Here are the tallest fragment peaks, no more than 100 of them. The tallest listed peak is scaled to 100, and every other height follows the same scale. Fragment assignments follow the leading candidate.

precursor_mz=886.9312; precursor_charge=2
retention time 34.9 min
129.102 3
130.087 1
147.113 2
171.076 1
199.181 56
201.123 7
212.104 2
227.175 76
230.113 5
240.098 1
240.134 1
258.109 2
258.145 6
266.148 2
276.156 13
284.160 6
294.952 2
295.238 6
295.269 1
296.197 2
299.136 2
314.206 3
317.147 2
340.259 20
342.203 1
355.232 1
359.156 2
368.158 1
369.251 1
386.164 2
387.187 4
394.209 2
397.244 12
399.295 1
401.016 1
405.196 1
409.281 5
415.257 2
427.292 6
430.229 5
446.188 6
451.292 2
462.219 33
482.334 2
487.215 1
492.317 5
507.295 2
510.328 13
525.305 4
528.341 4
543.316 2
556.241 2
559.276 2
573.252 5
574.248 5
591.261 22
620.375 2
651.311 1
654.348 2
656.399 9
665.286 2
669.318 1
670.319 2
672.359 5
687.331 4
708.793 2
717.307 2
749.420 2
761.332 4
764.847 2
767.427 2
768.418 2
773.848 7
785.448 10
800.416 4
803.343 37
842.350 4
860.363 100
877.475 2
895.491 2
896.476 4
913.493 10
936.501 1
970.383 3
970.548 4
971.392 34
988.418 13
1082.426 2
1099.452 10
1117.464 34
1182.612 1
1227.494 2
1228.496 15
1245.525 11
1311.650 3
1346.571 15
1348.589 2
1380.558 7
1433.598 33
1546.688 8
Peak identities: y(1)+ (147.113) | y(2)+ (276.156) | y(3)+ (405.196) | y(4)+ (462.219) | y(5)+ (591.261) | y(7)+ (803.343) | y(8)+ (860.363) | y(9)+ (988.418) | y(10)+ (1117.464) | y(11)+ (1245.525) | y(12)+ (1346.571) | y(13)+ (1433.598) | y(13)++ (717.307) | y(14)+ (1546.688) | y(14)++ (773.848) | b(2)+ (227.175) | b(3)+ (340.259) | b(4)+ (427.292) | b(5)+ (528.341) | b(6)+ (656.399) | b(7)+ (785.448) | b(8)+ (913.493) | b(12)+ (1311.650) | y(1)-H2O+ (129.102) | y(1)-NH3+ (130.087) | y(2)-H2O+ (258.145) | y(3)-H2O+ (387.187) | y(5)-H2O+ (573.252) | y(8)-H2O+ (842.350) | y(9)-NH3+ (971.392) | y(10)-H2O+ (1099.452) | y(11)-NH3+ (1228.496) | y(13)-NH3++ (708.793) | y(14)-H2O++ (764.847) | b(4)-H2O+ (409.281) | b(5)-H2O+ (510.328) | b(7)-H2O+ (767.427) | b(7)-NH3+ (768.418) | b(8)-H2O+ (895.491) | b(8)-NH3+ (896.476) | a(2)+ (199.181) | a(4)+ (399.295) | internal IS (201.123) | internal TQ-H2O (212.104) | internal TQ (230.113) | internal QE-H2O (240.098) | internal QE (258.109) | internal IIS-H2O (296.197) | internal STQ-H2O (299.136) | internal IIS (314.206) | internal STQ (317.147) | internal TQE (359.156) | internal IIST (415.257) | internal ISTQ (430.229) | internal STQE (446.188) | internal TQEQ (487.215)
Plausible peptides: {"LIISTQEQGPDEGEEK": 0.99}
Mods: none | Monoisotopic mass: 1771.8476 Da | Share of listed intensity explained: 85% | From protein: Amyloid beta precursor protein binding family B member 1 (APBB1, O00213) | Residues: 137-152 | Taxon: Homo sapiens | Precursor neutral mass: 1771.848 Da

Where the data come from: The analysed material came from Homo sapiens. Acquired with HCD fragmentation.